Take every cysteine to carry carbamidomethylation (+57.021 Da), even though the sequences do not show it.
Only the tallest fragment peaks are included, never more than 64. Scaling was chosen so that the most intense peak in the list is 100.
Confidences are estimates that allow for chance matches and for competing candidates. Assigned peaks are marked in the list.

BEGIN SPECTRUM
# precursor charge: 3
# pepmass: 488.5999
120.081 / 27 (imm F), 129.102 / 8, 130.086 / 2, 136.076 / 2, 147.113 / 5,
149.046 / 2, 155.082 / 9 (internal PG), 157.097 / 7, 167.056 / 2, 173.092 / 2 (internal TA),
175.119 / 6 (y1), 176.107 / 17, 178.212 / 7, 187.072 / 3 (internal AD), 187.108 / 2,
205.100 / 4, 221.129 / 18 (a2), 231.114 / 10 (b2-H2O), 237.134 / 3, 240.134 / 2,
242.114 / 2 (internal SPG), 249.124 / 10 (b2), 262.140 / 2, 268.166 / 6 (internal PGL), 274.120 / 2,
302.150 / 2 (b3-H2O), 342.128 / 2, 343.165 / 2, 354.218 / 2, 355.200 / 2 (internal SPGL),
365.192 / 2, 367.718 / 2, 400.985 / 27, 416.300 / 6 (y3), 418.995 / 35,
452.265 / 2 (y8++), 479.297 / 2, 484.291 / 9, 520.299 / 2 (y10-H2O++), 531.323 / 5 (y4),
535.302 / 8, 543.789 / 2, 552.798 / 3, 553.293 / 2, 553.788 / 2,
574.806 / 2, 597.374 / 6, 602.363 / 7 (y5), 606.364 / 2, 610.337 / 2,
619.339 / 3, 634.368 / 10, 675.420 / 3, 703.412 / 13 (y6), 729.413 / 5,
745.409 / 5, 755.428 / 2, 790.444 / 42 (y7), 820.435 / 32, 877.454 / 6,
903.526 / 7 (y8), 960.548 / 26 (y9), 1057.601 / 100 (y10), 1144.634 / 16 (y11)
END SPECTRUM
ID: FTASPGLSTADLKR - high
Mass error: -0.1 ppm; Explained intensity: 57%; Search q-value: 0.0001; Measured neutral mass: 1462.778 Da

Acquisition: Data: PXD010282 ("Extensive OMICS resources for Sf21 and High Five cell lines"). Species listed for the study: Spodoptera frugiperda and Trichoplusia ni. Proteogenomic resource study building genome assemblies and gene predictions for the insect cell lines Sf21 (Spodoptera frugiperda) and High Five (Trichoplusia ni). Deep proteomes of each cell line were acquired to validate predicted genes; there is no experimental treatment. Sample details: strain: High Five; material: cells; extract: tryptic peptides, high pH reversed-phase prefractionated; method: MaxQuant Andromeda peak list, HCD FTMS. Digestion enzyme: trypsin. The peak lists were processed by MaxQuant, which moves fragments of known charge to their 1+ m/z.